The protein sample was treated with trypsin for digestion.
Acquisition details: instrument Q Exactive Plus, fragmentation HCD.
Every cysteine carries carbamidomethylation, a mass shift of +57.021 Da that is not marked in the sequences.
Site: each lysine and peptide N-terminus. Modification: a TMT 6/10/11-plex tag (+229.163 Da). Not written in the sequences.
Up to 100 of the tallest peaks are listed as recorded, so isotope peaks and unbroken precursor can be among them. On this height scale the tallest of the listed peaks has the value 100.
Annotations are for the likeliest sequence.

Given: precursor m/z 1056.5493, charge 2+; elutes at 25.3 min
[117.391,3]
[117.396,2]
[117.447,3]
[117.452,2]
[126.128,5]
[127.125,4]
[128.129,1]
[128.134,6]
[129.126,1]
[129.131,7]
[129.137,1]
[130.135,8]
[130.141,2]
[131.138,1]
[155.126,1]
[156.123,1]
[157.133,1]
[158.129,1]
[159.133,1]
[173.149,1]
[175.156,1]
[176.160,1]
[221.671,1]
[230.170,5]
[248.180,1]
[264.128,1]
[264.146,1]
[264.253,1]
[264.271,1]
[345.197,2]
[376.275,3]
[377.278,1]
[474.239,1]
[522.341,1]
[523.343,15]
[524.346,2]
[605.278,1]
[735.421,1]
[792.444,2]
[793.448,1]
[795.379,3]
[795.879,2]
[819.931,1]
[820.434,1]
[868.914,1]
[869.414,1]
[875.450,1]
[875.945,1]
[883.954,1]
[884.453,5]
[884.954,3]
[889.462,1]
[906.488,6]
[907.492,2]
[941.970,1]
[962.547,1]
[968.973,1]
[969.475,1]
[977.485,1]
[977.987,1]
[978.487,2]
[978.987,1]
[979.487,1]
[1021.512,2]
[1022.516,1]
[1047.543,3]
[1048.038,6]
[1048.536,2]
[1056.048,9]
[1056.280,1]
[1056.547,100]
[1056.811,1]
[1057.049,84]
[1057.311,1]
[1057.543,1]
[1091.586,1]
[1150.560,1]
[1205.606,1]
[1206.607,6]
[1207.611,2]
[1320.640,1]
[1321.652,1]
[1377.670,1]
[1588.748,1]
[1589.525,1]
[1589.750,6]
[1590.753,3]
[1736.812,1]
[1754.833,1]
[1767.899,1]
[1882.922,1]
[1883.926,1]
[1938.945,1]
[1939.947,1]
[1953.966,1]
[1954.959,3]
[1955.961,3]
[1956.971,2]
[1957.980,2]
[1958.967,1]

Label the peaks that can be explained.
376.275 [y1] | 523.343 [y2] | 735.421 [y4] | 792.444 [y5] | 906.488 [y6] | 1021.512 [y7] | 1150.560 [y8] | 819.931 [y10^2] | 1767.899 [y11] | 884.453 [y11^2] | 345.197 [b1] | 474.239 [b2] | 605.278 [b3] | 962.547 [b4] | 1091.586 [b5] | 1206.607 [b6] | 1320.640 [b7] | 1377.670 [b8] | 1589.750 [b10] | 795.379 [b10^2] | 1736.812 [b11] | 868.914 [b11^2] | 889.462 [y6-NH3] | 875.450 [y11-H2O^2] | 1047.543 [parent-H2O^2] | 1048.038 [parent-NH3^2] | 1056.547 [parent^2] | 230.170 [intact tag] | 126.128 [reporter ion] | 127.125 [reporter ion] | 128.129 [reporter ion] | 128.134 [reporter ion] | 129.126 [reporter ion] | 129.131 [reporter ion] | 129.137 [reporter ion] | 130.135 [reporter ion] | 130.141 [reporter ion] | 131.138 [reporter ion] | 377.278 [y1 M+1] | 524.346 [y2 M+1] | 793.448 [y5 M+1] | 795.879 [b10^2 M+1] | 820.434 [y10^2 M+1] | 869.414 [b11^2 M+1] | 875.945 [y11-H2O^2 M+1] | 884.954 [y11^2 M+1] | 907.492 [y6 M+1] | 1022.516 [y7 M+1] | 1048.536 [parent-NH3^2 M+1] | 1057.049 [parent^2 M+1] | 1057.543 [parent^2 M+2] | 1207.611 [b6 M+1] | 1321.652 [b7 M+1] | 1590.753 [b10 M+1]

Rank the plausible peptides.
DEMKEDNGPDFK (confident)